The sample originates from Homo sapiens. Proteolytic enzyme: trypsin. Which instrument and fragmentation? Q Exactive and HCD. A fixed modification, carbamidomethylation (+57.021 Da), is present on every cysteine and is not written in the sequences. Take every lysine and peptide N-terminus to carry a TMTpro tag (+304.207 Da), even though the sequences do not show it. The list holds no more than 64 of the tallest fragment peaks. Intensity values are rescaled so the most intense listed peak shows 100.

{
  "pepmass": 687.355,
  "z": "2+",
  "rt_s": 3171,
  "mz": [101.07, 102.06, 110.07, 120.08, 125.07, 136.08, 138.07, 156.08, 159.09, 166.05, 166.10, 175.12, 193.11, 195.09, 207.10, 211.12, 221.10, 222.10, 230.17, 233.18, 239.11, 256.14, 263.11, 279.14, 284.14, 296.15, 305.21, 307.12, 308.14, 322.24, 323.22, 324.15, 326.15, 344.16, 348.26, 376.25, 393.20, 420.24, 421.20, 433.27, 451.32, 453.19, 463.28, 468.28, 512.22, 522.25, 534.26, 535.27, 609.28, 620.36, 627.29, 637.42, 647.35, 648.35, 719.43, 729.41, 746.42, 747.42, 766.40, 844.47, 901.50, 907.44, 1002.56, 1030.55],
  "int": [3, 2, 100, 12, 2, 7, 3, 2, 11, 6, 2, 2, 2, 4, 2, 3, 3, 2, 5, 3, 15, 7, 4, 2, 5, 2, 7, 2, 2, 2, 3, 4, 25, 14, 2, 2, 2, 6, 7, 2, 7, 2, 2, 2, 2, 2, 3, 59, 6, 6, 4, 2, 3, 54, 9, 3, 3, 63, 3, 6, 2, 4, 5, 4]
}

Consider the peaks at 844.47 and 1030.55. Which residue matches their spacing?
The residue mass of tryptophan (W) is 186.08, which matches the gap of 186.08.

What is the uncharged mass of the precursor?
Multiplying (m/z − 1.00728) by 2 gives a neutral mass of 1372.695 Da.

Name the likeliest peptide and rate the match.
DDIVPWHTS
Confidence: 99%

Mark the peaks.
{"110.07": "imm H", "159.09": "imm W", "207.10": "y2+", "211.12": "int. HT-CO", "221.10": "int. HT-H2O", "239.11": "int. HT", "256.14": "int. PW-CO", "284.14": "int. PW", "296.15": "int. WH-CO", "305.21": "intact tag", "324.15": "int. WH", "326.15": "y3-H2O+", "344.16": "y3+", "420.24": "b1+", "421.20": "int. PWH", "512.22": "y4-H2O+", "522.25": "int. PWHT", "535.27": "b2+", "609.28": "y5-H2O+", "620.36": "a3+", "627.29": "y5+", "648.35": "b3+", "719.43": "a4+", "729.41": "b4-H2O+", "747.42": "b4+", "844.47": "b5+", "1002.56": "a6+", "1030.55": "b6+"}

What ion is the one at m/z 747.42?
The ion at m/z 747.42 is b4+, corresponding to the first 4 residues (DDIV), charge 1+.

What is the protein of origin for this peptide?
Palmitoyl-protein thioesterase ABHD10, mitochondrial (ABHD10, Q9NUJ1), residues 249 to 257.

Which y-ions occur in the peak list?
y2, y3 and y5.

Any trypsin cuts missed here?
Zero missed sites.